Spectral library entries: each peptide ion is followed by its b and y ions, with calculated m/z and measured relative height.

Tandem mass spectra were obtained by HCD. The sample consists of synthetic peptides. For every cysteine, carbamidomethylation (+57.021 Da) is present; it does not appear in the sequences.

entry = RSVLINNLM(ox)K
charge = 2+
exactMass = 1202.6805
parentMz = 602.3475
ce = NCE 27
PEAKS
	147.113:54 (y1)
	244.140:3 (b2)
	285.192:3 (b5++)
	294.148:100 (y2)
	342.214:3 (b6++)
	343.209:9 (b3)
	399.235:52 (b7++)
	407.232:18 (y3)
	455.777:48 (b8++)
	456.293:39 (b4)
	521.275:17 (y4)
	529.295:24 (b9++)
	569.377:67 (b5)
	635.318:30 (y5)
	683.420:32 (b6)
	748.402:10 (y6)
	797.463:80 (b7)
	861.486:4 (y7)
	910.547:99 (b8)
	960.555:2 (y8)
	1047.587:5 (y9)
	1057.582:48 (b9)

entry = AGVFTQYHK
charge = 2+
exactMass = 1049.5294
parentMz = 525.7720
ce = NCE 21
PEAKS
	147.113:23 (y1)
	228.134:49 (b3)
	284.172:14 (y2)
	288.150:33 (y4++)
	338.674:2 (y5++)
	375.203:10 (b4)
	412.208:67 (y6++)
	447.235:12 (y3)
	461.743:65 (y7++)
	476.250:4 (b5)
	490.253:49 (y8++)
	575.294:17 (y4)
	604.309:3 (b6)
	676.341:67 (y5)
	767.372:5 (b7)
	823.410:100 (y6)
	904.431:24 (b8)
	979.500:2 (y8)

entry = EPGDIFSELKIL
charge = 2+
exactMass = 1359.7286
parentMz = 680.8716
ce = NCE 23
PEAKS
	132.102:43 (y1)
	227.103:4 (b2)
	245.186:95 (y2)
	284.124:2 (b3)
	373.281:45 (y3)
	399.151:3 (b4)
	486.365:48 (y4)
	512.235:7 (b5)
	558.782:5 (b10++)
	567.824:3 (y10++)
	615.324:26 (b11++)
	615.408:16 (y5)
	616.350:24 (y11++)
	659.304:3 (b6)
	702.440:66 (y6)
	746.336:3 (b7)
	849.508:100 (y7)
	875.378:11 (b8)
	962.592:22 (y8)
	988.462:18 (b9)
	1077.619:4 (y9)
	1116.557:18 (b10)
	1134.641:12 (y10)

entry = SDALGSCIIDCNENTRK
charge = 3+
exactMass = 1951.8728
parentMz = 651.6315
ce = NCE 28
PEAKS
	147.113:3 (y1)
	203.066:20 (b2)
	274.103:37 (b3)
	387.187:3 (b4)
	444.209:2 (b5)
	518.305:1 (y4)
	518.727:1 (y8++)
	575.269:3 (y9++)
	631.812:5 (y10++)
	711.827:10 (y11++)
	755.343:16 (y12++)
	761.390:2 (y6)
	783.854:100 (y13++)
	840.396:29 (y14++)
	875.914:25 (y15++)
	921.421:5 (y7)
	933.428:2 (y16++)
	1036.448:8 (y8)
	1149.532:6 (y9)

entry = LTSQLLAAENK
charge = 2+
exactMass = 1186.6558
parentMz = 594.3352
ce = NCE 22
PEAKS
	147.113:28 (y1)
	215.139:60 (b2)
	261.156:25 (y2)
	390.198:11 (y3)
	430.230:18 (b4)
	461.235:43 (y4)
	487.269:28 (y9++)
	532.273:100 (y5)
	543.314:26 (b5)
	645.357:76 (y6)
	656.398:13 (b6)
	973.531:68 (y9)
	1074.579:13 (y10)

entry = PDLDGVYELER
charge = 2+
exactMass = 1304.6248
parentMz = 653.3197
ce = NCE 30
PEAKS
	175.119:31 (y1)
	213.087:100 (b2)
	304.162:4 (y2)
	326.171:24 (b3)
	417.246:10 (y3)
	441.198:35 (b4)
	498.219:10 (b5)
	546.288:15 (y4)
	547.280:4 (y9++)
	597.288:11 (b6)
	709.352:48 (y5)
	808.420:15 (y6)
	865.441:52 (y7)
	980.468:49 (y8)
	1093.552:37 (y9)
	1208.579:33 (y10)

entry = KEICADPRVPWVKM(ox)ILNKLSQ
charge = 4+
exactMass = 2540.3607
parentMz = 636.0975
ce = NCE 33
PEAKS
	147.076:54 (y1)
	234.108:33 (y2)
	258.145:4 (b2)
	347.193:3 (y3)
	371.229:11 (b3)
	475.287:5 (y4)
	481.771:4 (y8++)
	531.260:2 (b4)
	535.277:1 (b9++)
	545.818:9 (y9++)
	589.330:12 (y5)
	595.352:1 (y10++)
	602.297:3 (b5)
	609.022:99 (y15+++)
	676.843:5 (b11++)
	702.414:14 (y6)
	717.324:100 (b6)
	724.387:1 (y18+++)
	726.377:8 (b12++)
	732.399:1 (b18+++)
	736.918:1 (y12++)
	790.424:5 (b13++)
	799.104:1 (b20+++)
	805.096:2 (y20+++)
	815.499:9 (y7)
	913.029:2 (y15++)
	962.534:6 (y8)
	1090.629:1 (y9)

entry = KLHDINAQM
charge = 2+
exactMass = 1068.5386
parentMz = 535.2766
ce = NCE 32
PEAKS
	150.058:92 (y1)
	242.186:14 (b2)
	247.640:4 (b4++)
	278.117:20 (y2)
	304.182:3 (b5++)
	349.154:4 (y3)
	361.203:35 (b6++)
	379.245:33 (b3)
	396.722:100 (b7++)
	460.751:26 (b8++)
	463.197:4 (y4)
	494.272:43 (b4)
	607.356:48 (b5)
	721.399:51 (b6)
	792.436:80 (b7)
	828.367:5 (y7)
	920.495:27 (b8)

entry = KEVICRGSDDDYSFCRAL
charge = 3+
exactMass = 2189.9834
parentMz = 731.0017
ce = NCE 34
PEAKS
	132.102:9 (y1)
	203.139:4 (y2)
	258.145:19 (b2)
	333.673:3 (y5++)
	357.213:12 (b3)
	359.240:9 (y3)
	470.297:6 (b4)
	519.271:25 (y4)
	523.258:5 (b9++)
	580.772:8 (b10++)
	638.285:16 (b11++)
	666.339:35 (y5)
	719.817:3 (b12++)
	753.371:51 (y6)
	781.339:7 (y13++)
	861.354:52 (y14++)
	916.435:58 (y7)
	917.896:50 (y15++)
	967.430:100 (y16++)
	1031.462:34 (y8)
	1031.952:85 (y17++)
	1146.488:19 (y9)
	1160.536:16 (b10)
	1275.563:3 (b11)
	1405.569:5 (y12)

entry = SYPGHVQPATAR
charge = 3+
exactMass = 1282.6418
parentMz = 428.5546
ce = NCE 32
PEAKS
	175.119:16 (y1)
	251.103:11 (b2)
	258.150:9 (y5++)
	347.204:8 (y3)
	418.241:9 (y4)
	440.243:39 (y8++)
	468.754:21 (y9++)
	515.294:100 (y5)
	517.281:64 (y10++)
	643.352:69 (y6)
	742.421:59 (y7)
	879.480:5 (y8)
	936.501:6 (y9)

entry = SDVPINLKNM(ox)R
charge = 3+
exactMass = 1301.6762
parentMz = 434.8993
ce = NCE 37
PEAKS
	175.119:26 (y1)
	203.066:100 (b2)
	282.650:6 (y4++)
	339.192:14 (y5++)
	396.213:30 (y6++)
	436.197:32 (y3)
	452.755:21 (y7++)
	501.282:54 (y8++)
	564.292:47 (y4)
	677.376:29 (y5)
	791.419:68 (y6)
	904.503:14 (y7)
	1001.556:2 (y8)

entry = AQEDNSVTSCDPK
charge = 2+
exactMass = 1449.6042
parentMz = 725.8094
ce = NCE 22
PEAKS
	147.113:2 (y1)
	200.103:86 (b2)
	244.166:79 (y2)
	329.146:25 (b3)
	359.193:13 (y3)
	444.173:15 (b4)
	504.227:1 (y9++)
	519.223:14 (y4)
	558.215:12 (b5)
	606.255:39 (y5)
	626.262:23 (y11++)
	645.247:13 (b6)
	690.291:17 (y12++)
	707.303:93 (y6)
	744.316:16 (b7)
	806.371:34 (y7)
	845.364:8 (b8)
	893.403:30 (y8)
	932.396:3 (b9)
	1007.446:24 (y9)
	1092.426:4 (b10)
	1122.473:40 (y10)
	1207.453:43 (b11)
	1251.516:100 (y11)

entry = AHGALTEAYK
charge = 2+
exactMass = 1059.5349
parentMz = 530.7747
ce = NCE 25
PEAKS
	147.113:7 (y1)
	209.103:82 (b2)
	266.125:8 (b3)
	310.176:5 (y2)
	337.162:6 (b4)
	340.672:1 (b7++)
	376.190:1 (b8++)
	381.213:6 (y3)
	450.246:4 (b5)
	495.256:54 (y9++)
	510.256:2 (y4)
	551.294:1 (b6)
	611.304:5 (y5)
	680.336:4 (b7)
	724.388:7 (y6)
	751.373:8 (b8)
	795.425:8 (y7)
	852.446:100 (y8)
	914.437:7 (b9)
	989.505:1 (y9)